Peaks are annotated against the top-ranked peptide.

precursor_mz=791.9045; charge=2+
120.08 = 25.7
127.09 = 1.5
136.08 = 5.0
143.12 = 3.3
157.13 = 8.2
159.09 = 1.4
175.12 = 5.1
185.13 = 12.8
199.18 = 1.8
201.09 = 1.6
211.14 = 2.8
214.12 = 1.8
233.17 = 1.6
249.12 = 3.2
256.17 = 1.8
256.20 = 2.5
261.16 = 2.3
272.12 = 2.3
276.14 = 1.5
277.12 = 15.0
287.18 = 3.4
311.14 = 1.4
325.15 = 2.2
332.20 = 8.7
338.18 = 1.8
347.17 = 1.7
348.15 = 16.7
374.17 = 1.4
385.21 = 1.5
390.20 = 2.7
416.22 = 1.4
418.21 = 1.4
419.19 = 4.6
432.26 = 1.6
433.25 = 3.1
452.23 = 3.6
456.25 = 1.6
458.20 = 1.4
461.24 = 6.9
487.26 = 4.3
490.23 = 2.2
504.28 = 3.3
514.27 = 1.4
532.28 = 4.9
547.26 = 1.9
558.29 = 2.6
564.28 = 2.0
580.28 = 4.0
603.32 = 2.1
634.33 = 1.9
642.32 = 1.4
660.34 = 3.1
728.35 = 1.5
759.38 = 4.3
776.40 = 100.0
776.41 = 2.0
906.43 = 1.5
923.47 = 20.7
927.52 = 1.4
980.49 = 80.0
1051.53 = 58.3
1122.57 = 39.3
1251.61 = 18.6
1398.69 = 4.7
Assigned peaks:
* 776.40 = y6
* 980.49 = y8
* 1051.53 = y9
* 1122.57 = y10
* 120.08 = Imm-F
* 923.47 = y7
* 1251.61 = y11
* 348.15 = internal FEA
* 277.12 = internal FE
* 185.13 = b2
* 332.20 = b3
* 157.13 = a2
* 461.24 = b4
* 175.12 = y1
* 136.08 = Imm-Y
* 532.28 = b5
* 419.19 = internal FEAA
* 759.38 = y6-17
* 580.28 = y4
* 452.23 = y3
* 504.28 = a5
* 249.12 = internal FE-28
* 433.25 = a4
* 660.34 = b7
* 390.20 = internal LFE
* 272.12 = internal EAA
* 261.16 = internal LF
* 603.32 = b6
* 338.18 = y2
* 347.17 = internal AAGF
* 233.17 = internal LF-28
* 201.09 = internal EA
* 276.14 = internal AGF
* 642.32 = b7-18
* 514.27 = b5-18
What it could be:
  ALFEAAGFPVQNYR (confidence 99%)
Elemental formula: C74H107N19O20
Calculated monoisotopic mass: 1581.7940 Da
Error: +0.3 ppm
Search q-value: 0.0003
Precursor neutral mass: 1581.794 Da
Residues the ladder does not order: A1-L2, P9-V10

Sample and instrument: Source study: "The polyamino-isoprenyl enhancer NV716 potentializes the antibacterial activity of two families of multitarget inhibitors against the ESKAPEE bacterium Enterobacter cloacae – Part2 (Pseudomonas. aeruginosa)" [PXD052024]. Organism(s): Pseudomonas aeruginosa BWHPSA046. Sample conditions: strain: PAO1; material: total cell lysate; extract: streptavidin enrichment of desthiobiotin-clicked proteins. Digest: trypsin. What were the spectra measured on? Q Exactive Plus. Note that fragments of known charge are reported as if singly charged.